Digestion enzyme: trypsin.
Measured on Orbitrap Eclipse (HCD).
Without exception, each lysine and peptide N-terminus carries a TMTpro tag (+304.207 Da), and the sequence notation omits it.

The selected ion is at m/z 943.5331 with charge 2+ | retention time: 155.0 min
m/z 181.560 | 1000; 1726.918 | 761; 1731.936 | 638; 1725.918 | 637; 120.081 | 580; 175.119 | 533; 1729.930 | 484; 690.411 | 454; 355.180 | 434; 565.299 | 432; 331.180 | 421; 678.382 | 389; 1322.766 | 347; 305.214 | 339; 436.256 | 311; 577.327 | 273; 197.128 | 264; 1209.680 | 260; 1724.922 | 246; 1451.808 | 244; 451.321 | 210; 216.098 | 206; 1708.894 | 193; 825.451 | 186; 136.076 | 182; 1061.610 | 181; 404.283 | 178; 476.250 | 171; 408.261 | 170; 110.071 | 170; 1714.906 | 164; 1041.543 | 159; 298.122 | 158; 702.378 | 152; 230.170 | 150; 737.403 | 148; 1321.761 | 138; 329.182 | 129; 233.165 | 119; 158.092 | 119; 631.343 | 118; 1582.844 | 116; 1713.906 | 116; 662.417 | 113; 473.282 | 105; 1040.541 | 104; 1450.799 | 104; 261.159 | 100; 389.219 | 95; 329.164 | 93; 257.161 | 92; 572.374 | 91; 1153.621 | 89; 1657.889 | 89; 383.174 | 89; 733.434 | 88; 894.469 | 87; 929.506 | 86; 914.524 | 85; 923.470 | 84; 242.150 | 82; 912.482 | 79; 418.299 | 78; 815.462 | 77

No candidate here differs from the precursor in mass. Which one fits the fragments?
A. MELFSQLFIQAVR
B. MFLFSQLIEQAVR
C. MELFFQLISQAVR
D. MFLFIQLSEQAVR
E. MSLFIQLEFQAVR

The answer is A.

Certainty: 99%
Peak labels: 175.119 y1; 473.282 y4; 733.434 y6; 1061.610 y9; 1321.761 y11; 1450.799 y12; 436.256 b1; 565.299 b2; 678.382 b3; 825.451 b4; 912.482 b5; 1040.541 b6; 1153.621 b7; 158.092 y1-17; 257.161 y2-17; 894.469 b5-18; 408.261 a1; 329.182 int(SQL); 389.219 int(QLF); 476.250 int(LFSQ); 120.081 F immonium; 305.214 intact tag